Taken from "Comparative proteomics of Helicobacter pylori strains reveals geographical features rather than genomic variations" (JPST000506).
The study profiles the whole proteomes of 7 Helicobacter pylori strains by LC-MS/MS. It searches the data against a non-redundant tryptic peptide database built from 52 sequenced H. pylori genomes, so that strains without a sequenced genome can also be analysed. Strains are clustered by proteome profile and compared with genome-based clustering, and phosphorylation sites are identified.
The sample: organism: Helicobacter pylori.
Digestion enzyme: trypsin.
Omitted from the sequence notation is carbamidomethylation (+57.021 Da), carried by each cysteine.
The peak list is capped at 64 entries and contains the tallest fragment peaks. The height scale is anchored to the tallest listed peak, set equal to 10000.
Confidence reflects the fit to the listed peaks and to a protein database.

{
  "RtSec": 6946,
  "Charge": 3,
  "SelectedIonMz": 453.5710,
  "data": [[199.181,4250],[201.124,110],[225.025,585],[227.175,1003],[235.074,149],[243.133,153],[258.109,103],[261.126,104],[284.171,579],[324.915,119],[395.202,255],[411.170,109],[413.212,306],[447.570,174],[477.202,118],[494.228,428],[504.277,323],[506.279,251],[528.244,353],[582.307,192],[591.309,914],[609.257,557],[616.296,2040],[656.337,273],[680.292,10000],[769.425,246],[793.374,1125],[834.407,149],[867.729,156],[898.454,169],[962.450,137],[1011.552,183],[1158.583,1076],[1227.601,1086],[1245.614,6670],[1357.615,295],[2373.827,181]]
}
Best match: LSM(ox)LEIKDEHK (very high, 99%)
Formula: C58H99N15O20S
Calculated monoisotopic mass: 1357.6912 Da
Precursor mass error: +0.0 ppm
Organism: Helicobacter pylori
Fragment ions: y2 at 284.171, y3 at 413.212, y4 at 528.244, y5 at 656.337, y6 at 769.425, y7 at 898.454, y8 at 1011.552, y8(2+) at 506.279, y9 at 1158.583, y10 at 1245.614, b2 at 201.124, y3-H2O at 395.202, y10-H2O at 1227.601, precursor-H2O(3+) at 447.570, int(SM(ox)LE) at 477.202